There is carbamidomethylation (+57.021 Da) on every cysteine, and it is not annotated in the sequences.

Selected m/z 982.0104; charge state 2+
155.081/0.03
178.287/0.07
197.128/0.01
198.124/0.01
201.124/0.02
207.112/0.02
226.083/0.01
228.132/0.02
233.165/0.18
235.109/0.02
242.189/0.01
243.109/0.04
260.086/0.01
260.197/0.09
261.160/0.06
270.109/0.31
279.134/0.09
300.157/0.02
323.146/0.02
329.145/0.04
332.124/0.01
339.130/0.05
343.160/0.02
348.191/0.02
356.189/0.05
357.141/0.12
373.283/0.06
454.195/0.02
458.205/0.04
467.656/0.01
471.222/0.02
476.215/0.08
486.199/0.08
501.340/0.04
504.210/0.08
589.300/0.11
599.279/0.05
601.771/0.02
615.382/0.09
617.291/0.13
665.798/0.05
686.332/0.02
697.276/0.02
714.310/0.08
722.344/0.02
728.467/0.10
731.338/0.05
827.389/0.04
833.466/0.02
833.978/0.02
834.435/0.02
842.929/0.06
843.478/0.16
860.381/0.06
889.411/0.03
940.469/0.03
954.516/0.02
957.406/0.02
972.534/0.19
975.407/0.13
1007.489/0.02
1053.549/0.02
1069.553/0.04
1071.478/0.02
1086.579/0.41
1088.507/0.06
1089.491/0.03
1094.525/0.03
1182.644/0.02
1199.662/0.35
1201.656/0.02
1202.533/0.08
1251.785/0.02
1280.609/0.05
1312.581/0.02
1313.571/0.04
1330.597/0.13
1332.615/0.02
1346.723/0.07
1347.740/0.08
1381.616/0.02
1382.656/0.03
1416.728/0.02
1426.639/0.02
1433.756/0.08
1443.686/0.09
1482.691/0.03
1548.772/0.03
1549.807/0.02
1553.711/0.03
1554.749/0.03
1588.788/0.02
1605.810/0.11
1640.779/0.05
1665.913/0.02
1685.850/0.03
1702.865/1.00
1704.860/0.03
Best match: FLPGDSFLNEDLNQLIK [very strong]
Molecular formula: C90H139N21O28; Calculated mass: 1962.0098 Da; Matched intensity: 63%; Taxon: Mus musculus; Measured neutral mass: 1962.006 Da
Assignments: [(1702.865, "y15"), (1086.579, "y9"), (1199.662, "y10"), (270.109, "internal PGD"), (972.534, "y8"), (233.165, "a2"), (617.291, "b6"), (357.141, "internal PGDS"), (1605.810, "y14"), (589.300, "a6"), (728.467, "y6"), (260.197, "y2"), (615.382, "y5"), (1433.756, "y12"), (504.210, "internal PGDSF"), (1346.723, "y11"), (373.283, "y3"), (842.929, "y15-H2O++"), (261.160, "b2"), (356.189, "internal LNQ"), (599.279, "b6-H2O"), (501.340, "y4"), (1069.553, "y9-NH3"), (243.109, "internal NQ"), (155.081, "internal PG"), (1548.772, "y13"), (1182.644, "y10-NH3"), (1588.788, "y14-NH3"), (1416.728, "y12-NH3"), (471.222, "internal DLNQ"), (954.516, "y8-H2O"), (235.109, "internal SF"), (228.132, "internal LN"), (343.160, "internal DLN"), (348.191, "internal SFL"), (207.112, "internal SF-CO"), (260.086, "internal GDS")]

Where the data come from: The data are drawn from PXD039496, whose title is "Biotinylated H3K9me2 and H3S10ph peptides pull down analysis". Sample: Mus musculus. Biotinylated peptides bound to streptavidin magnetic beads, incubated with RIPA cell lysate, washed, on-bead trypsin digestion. Recorded for this sample: strain: EGFP-SSC cell line; material: spermatogonial stem cell lysate; treatment: H3K9me2 peptide bait; time: 48 h differentiation co-culture; extract: biotin-streptavidin peptide pull-down, on-bead digest. The digest was prepared with trypsin. Note that the instrument was Orbitrap Fusion Lumos. Fragment peaks have been charge-reduced to 1+ wherever their charge could be determined.